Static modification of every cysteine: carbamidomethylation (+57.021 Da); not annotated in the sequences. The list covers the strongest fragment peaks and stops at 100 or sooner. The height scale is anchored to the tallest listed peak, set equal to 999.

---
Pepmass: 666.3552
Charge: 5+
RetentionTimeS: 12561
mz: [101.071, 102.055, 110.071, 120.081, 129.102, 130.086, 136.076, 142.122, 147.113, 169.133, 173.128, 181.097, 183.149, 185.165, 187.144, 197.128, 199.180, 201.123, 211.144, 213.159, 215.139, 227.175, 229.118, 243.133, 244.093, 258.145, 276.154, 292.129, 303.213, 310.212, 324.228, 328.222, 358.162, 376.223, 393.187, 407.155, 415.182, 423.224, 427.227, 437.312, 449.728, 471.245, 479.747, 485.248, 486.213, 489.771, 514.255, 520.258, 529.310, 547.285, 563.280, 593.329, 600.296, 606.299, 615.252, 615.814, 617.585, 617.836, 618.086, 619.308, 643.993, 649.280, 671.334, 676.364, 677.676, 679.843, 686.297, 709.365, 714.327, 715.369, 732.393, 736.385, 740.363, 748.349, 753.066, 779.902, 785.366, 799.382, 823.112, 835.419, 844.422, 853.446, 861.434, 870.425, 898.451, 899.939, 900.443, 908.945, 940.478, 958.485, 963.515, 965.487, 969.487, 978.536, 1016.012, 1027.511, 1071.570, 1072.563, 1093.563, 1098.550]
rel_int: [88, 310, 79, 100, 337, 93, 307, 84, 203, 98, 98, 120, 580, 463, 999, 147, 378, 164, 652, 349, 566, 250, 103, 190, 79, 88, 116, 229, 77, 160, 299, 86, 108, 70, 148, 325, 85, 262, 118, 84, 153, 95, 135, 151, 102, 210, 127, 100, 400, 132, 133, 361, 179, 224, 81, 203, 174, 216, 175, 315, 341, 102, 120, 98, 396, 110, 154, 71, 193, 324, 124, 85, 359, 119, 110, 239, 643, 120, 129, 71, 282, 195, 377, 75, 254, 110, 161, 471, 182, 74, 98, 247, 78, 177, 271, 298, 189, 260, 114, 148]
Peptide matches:
  IVYQDLEPLILTIEESIQHN[Deamidated]SSFKPERK (confidence 0.99)
Formula: C150H239N37O48
Calculated monoisotopic mass: 3326.7398 Da
Precursor mass error: -0.1 ppm
Matched intensity: 69%
From protein: Aldehyde oxidase (AOX1, Q06278)
Location: 695-722
Protein's organism: Homo sapiens
Order not fixed by the main ion series: I1-V2, Q4-D5, S21-K24, P25-E26
Fragment assignments: y1 at 147.113 | y2 at 303.213 | y4 at 529.310 | y8 at 978.536 | y8++ at 489.771 | y9 at 1093.563 | y9++ at 547.285 | y10++ at 615.814 | y11++ at 679.843 | y12++ at 736.385 | y13++ at 779.902 | y14++ at 844.422 | y14+++ at 563.280 | y15++ at 908.945 | y15+++ at 606.299 | y16++ at 965.487 | y16+++ at 643.993 | y17++ at 1016.012 | y17+++ at 677.676 | y18+++ at 715.369 | y19+++ at 753.066 | y21+++ at 823.112 | b2 at 213.159 | b3 at 376.223 | b5 at 619.308 | b6 at 732.393 | b7 at 861.434 | b8 at 958.485 | b9 at 1071.570 | y1-H2O at 129.102 | y1-NH3 at 130.086 | y11-NH3++ at 671.334 | y14-H2O++ at 835.419 | y15-H2O++ at 899.939 | b8-H2O at 940.478 | a2 at 185.165 | int(SI-CO) at 173.128 | int(PL-CO) at 183.149 | int(LT-CO) at 187.144 | int(LT-H2O) at 197.128 | int(LI-CO) at 199.180 | int(SI) at 201.123 | int(PL) at 211.144 | int(LT) at 215.139 | int(LI) at 227.175 | int(DL) at 229.118 | int(LE) at 243.133 | int(QD) at 244.093 | int(YQ) at 292.129 | int(ILT-H2O) at 310.212 | int(PLI) at 324.228 | int(ILT) at 328.222 | int(DLE) at 358.162 | int(YQD) at 407.155 | int(PLIL) at 437.312 | immonium Q at 101.071 | immonium E at 102.055 | immonium H at 110.071 | immonium F at 120.081 | immonium Y at 136.076 | y15-H2O++ 13C at 900.443

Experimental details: Sample organism: Homo sapiens. Sample details: method: Q Exactive, LC-MS/MS. Digestion protease: trypsin. Fragmentation by HCD.